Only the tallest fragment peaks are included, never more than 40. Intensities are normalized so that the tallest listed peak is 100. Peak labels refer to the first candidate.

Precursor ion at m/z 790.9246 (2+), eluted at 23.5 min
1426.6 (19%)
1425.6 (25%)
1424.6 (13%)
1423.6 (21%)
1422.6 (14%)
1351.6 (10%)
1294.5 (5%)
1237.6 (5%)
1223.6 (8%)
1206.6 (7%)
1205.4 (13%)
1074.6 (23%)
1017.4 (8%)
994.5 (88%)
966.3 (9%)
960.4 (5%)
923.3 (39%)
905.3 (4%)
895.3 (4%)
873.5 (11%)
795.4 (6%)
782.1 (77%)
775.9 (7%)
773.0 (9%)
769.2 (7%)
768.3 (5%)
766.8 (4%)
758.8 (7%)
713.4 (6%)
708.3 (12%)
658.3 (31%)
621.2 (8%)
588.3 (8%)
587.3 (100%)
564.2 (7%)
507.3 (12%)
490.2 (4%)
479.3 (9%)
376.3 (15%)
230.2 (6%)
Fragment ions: 376.3 -> y1 +K[TMT6plex] | 587.3 -> y3 +PN | 658.3 -> y4 +A | 873.5 -> y6 +SQ | 960.4 -> y7 +S | 1017.4 -> y8 +G | 1074.6 -> y9 +G | 1237.6 -> y10 +Y | 1294.5 -> y11 +G | 507.3 -> b3 +[TMT6plex]-GGY | 564.2 -> b4 +G | 621.2 -> b5 +G | 708.3 -> b6 +S | 795.4 -> b7 +S | 923.3 -> b8 +Q | 994.5 -> b9 +A | 1205.4 -> b11 +PN | 768.3 -> y5-H2O | 905.3 -> b8-H2O | 479.3 -> a3 | 782.1 -> precursor-H2O^2 | 588.3 -> y3 isotope | 1206.6 -> b11 isotope
Ranking:
1. [TMT6plex]-GGYGGSSQAPNK[TMT6plex]	firm
PTMs: a TMT 6/10/11-plex tag on the N-terminus and a TMT 6/10/11-plex tag on K12; Calculated mass: 1579.8360 Da; Precursor mass error: -0.9 ppm; Bonds covered: 10 of 11; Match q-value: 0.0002; Neutral mass: 1579.835 Da; Residues whose order the peaks leave open: P10-N11

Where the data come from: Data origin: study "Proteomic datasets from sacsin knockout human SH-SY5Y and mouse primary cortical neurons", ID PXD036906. Material from Mus musculus was analysed. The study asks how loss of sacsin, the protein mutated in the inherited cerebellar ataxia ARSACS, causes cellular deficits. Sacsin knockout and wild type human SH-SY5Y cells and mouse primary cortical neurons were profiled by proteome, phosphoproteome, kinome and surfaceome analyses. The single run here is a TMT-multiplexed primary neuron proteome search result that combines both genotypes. Protease for the digest: trypsin. Which fragmentation method? CID. Fragment masses are of low resolution, good to about 0.5 m/z.